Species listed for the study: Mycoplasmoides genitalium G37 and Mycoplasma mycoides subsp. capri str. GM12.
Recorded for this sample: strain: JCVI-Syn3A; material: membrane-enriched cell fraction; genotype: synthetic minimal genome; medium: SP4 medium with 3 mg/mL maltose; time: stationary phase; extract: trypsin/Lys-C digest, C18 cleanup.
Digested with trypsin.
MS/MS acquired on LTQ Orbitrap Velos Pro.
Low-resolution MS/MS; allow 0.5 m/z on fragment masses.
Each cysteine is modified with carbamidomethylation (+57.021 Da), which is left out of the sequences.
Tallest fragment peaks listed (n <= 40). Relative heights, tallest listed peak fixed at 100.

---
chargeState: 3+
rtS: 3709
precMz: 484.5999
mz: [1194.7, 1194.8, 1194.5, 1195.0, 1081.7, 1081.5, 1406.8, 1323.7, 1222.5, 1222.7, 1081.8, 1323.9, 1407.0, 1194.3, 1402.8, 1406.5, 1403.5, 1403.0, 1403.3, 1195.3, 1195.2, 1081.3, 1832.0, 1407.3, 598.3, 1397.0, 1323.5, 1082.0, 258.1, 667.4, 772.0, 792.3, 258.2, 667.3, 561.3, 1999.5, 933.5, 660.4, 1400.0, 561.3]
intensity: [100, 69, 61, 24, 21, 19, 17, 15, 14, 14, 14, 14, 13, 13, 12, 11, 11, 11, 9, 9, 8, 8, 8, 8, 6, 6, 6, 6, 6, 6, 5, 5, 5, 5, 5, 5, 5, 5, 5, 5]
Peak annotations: none
Possible peptides: not identified